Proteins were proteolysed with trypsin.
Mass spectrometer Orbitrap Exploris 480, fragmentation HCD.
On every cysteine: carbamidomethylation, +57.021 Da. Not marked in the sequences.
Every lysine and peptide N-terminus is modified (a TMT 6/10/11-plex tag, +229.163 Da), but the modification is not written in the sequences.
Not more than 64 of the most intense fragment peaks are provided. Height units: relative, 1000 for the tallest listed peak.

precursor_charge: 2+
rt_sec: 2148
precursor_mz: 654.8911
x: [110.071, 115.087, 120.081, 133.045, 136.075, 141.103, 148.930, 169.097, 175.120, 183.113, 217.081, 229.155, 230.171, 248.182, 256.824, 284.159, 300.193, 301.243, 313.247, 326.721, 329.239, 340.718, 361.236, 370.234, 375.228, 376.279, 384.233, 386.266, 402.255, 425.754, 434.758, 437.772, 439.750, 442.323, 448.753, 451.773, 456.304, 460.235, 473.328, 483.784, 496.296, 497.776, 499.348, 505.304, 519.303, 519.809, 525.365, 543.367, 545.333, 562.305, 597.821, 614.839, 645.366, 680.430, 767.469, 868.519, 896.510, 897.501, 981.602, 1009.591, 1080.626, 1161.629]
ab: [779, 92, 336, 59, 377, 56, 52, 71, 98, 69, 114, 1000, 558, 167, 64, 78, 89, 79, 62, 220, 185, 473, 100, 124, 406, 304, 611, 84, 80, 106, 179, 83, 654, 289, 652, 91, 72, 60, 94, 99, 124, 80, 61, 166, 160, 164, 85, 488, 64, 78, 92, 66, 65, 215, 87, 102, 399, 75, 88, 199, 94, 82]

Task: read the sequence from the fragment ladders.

The precursor at m/z 654.8911 with charge 2+ has a neutral mass of 1307.768 Da.

Reading from the N-terminal end, the b series starts at a proton (1.007):
b1 329.239: +328.232 = V with the terminal +229.16
b2 442.323: +113.084 = L/I
b3 543.367: +101.044 = T
b4 680.430: +137.063 = H
b5 767.469: +87.039 = S
b6 896.510: +129.041 = E
b7 1009.591: +113.081 = L/I
b8 1080.626: +71.035 = A
End of the b ladder to MH+ - H2O: 210.14 = possibly L/I + P

These steps get as far as VLTHSELA[gap 210.14], leaving the gaps open. Read L as L or I.

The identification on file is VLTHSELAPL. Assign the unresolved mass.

PL weighs 210.137, for the gap of 210.14.
Calculated mass 1307.765 Da; observed 1307.768 Da.

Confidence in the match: confident
Fragment matches:
- y2, 229.155
- y3, 300.193
- b1, 329.239
- b2, 442.323
- b3, 543.367
- b4, 680.430
- b5, 767.469
- b5++, 384.233
- b6, 896.510
- b6++, 448.753
- b7, 1009.591
- b7++, 505.304
- b8, 1080.626
- b3-H2O, 525.365
- b5-H2O++, 375.228
- b6-H2O++, 439.750
- b7-H2O++, 496.296
- a1, 301.243
- internal AP-CO, 141.103
- internal AP, 169.097
- internal SE, 217.081
- imm H, 110.071
- tag ion, 230.171